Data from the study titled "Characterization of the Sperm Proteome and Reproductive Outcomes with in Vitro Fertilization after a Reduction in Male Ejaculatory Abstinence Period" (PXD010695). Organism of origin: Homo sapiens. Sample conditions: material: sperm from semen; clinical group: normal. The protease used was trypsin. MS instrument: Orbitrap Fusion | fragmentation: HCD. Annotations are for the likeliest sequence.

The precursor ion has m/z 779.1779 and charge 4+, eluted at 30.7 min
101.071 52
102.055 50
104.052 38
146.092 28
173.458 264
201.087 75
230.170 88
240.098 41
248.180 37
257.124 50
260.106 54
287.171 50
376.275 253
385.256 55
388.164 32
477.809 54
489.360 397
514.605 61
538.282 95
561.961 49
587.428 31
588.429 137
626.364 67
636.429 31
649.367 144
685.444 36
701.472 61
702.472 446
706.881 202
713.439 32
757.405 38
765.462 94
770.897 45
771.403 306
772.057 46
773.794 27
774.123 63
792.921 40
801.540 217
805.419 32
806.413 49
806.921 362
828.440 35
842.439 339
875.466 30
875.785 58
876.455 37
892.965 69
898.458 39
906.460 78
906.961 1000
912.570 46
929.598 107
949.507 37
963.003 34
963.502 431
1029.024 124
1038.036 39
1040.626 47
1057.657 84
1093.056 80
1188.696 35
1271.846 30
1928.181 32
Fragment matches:
y1 376.28
y2 489.36
y3 588.43
y4 702.47
y5 801.54
y6 929.60
y7 1057.66
y8 1188.70
b1 587.43
b2 701.47
b5²⁺ 477.81
b9²⁺ 649.37
b10²⁺ 706.88
b11²⁺ 771.40
b12²⁺ 806.92
b13²⁺ 842.44
b14²⁺ 906.96
b15²⁺ 963.50
b16²⁺ 1029.02
b17²⁺ 1093.06
y4-NH3 685.44
y6-NH3 912.57
y7-NH3 1040.63
internal EA 201.09
internal QQ 257.12
internal MQ 260.11
internal MQQ 388.16
immonium Q 101.07
immonium E 102.06
immonium M 104.05
intact tag 230.17
Potential peptides:
1. (+229.16)-K(+229.16)NPGVGNGDDEAAELMQQVNVLK(+229.16): very strong, 99%
Modified residues: a TMT 6/10/11-plex tag on the N-terminus, a TMT 6/10/11-plex tag on K1 and a TMT 6/10/11-plex tag on K23 | Monoisotopic mass: 3112.6795 Da | Cleavages seen: 17 of 22 | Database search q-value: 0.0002 | From protein: Microtubule-associated protein RP/EB family member 1 (MAPRE1, Q15691) | Location: 182-204 | Taxon: Homo sapiens | Neutral mass: 3112.682 Da